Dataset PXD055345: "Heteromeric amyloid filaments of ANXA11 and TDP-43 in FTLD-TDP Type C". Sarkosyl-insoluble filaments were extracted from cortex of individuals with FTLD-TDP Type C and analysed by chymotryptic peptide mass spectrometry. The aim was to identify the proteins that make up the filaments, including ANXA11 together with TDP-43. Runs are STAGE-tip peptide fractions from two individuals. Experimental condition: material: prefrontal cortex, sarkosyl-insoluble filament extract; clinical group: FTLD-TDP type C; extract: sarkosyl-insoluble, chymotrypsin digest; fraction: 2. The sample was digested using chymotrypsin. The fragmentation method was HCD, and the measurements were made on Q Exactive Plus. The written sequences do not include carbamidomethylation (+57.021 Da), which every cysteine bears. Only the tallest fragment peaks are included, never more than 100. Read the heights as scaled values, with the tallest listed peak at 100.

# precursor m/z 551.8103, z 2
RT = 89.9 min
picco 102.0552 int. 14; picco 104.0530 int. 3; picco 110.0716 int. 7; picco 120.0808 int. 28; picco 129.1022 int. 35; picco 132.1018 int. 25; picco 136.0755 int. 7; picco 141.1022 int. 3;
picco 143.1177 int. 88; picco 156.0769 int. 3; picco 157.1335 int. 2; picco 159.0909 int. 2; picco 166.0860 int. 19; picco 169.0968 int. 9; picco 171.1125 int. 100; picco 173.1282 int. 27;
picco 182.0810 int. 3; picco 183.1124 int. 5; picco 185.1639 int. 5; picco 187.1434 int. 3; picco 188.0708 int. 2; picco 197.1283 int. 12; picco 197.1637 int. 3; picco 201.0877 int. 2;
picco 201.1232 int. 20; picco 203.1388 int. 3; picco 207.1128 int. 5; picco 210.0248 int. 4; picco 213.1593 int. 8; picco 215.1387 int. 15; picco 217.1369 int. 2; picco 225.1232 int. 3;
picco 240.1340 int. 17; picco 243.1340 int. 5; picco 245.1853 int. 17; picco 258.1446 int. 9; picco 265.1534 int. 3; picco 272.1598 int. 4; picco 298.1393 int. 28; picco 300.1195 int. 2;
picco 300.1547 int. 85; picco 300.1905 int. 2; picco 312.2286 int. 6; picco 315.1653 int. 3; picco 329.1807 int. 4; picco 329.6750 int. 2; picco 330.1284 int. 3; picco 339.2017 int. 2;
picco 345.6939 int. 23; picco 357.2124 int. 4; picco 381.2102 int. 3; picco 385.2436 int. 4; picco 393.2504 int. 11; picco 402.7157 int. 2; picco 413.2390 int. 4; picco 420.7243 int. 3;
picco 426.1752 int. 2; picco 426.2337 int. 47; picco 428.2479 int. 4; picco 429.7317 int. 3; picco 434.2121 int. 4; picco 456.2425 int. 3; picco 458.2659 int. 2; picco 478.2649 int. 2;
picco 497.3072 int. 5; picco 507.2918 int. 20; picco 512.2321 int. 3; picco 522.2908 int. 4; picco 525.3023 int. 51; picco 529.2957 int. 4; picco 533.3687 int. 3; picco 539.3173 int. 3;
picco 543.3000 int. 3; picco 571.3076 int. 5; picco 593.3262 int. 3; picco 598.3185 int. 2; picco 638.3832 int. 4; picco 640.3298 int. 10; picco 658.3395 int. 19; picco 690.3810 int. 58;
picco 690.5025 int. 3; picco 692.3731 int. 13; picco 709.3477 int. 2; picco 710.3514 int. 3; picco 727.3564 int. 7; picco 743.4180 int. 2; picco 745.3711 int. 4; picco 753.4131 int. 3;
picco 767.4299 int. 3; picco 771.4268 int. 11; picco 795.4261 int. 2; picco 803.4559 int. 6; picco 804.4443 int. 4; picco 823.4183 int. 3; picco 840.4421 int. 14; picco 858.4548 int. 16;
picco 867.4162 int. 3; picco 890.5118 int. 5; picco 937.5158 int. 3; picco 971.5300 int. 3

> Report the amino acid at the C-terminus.
Phenylalanine, F.

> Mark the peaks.
y1 +F = 166.0860, y2 +V = 265.1534, y3 +K = 393.2504, y4 +E = 522.2908, y5 +A = 593.3262, y6 +P = 690.3810, y6++ = 345.6939, b2 +GI = 171.1125, b3 +E = 300.1547, b4 +I = 413.2390, a2 = 143.1177, a3 = 272.1598, a4 = 385.2436, prec-NH3++ = 543.3000, PA-CO internal = 141.1022, PA internal = 169.0968, AE internal = 201.0877, IE-CO internal = 215.1387, IE-H2O internal = 225.1232, EK-H2O internal = 240.1340, IE internal = 243.1340, EK internal = 258.1446, PAE internal = 298.1393, AEK internal = 329.1807, EKV-H2O internal = 339.2017, EKV internal = 357.2124, PAEK internal = 426.2337, AEKV internal = 428.2479, PAEKV internal = 525.3023, immonium E = 102.0552, immonium F = 120.0808

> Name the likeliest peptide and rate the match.
GIEIPAEKVF, 99%

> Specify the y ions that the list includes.
y1, y2, y3, y4, y5 and y6.

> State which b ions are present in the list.
b2, b3 and b4.

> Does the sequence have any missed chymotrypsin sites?
The peptide contains none.